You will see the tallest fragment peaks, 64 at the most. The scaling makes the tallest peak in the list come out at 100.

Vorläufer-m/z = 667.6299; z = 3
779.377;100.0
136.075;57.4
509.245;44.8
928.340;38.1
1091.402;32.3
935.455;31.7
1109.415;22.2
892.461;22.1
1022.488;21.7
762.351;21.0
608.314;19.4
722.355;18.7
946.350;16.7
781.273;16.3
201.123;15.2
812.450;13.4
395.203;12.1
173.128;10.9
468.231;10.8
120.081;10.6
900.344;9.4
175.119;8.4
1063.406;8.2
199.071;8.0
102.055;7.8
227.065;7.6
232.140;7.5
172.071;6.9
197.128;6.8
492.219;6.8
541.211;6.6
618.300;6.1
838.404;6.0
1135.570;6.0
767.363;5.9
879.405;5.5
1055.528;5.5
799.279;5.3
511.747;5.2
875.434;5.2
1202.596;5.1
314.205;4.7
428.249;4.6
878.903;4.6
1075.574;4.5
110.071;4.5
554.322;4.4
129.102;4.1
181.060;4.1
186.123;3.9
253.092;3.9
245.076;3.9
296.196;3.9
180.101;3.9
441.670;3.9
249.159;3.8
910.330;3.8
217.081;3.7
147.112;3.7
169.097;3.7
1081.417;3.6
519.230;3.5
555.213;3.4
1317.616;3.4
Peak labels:
175.119,y1
232.140,y2
395.203,y3
509.245,y4
608.314,y5
722.355,y6
779.377,y7
892.461,y8
1055.528,y9
1202.596,y10
1317.616,y11
878.903,y16(2+)
245.076,b2
799.279,b8
946.350,b9
1109.415,b10
555.213,b10(2+)
492.219,y4-NH3
762.351,y7-NH3
875.434,y8-NH3
227.065,b2-H2O
781.273,b8-H2O
928.340,b9-H2O
1091.402,b10-H2O
102.055,a1
217.081,a2
1081.417,a10
172.071,internal-GN
253.092,internal-HD
110.071,H immonium
120.081,F immonium
136.075,Y immonium
879.405,y16(2+)+i
Interpretation: EDGSGTHDFYIGNVNYGR (very strong)
Modified residues: none
Chemical formula: C86H121N25O31
Calculated monoisotopic mass: 1999.8660 Da
Bonds covered: 12 of 17
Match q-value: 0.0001
Protein: Uncharacterized protein LOC116290231 (LOC116290231, A0A6P8HK77)
Position in protein: 422-439
Neutral mass: 1999.868 Da
Residues the ladder does not order: E1-D2, G3-H7

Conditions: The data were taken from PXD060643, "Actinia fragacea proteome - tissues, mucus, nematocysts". The sample is from Actinia fragacea. Experimental condition: material: nematocysts; extract: SDT buffer protein extract, trypsin digest. Proteolysis: trypsin. Acquisition was done on Q Exactive HF.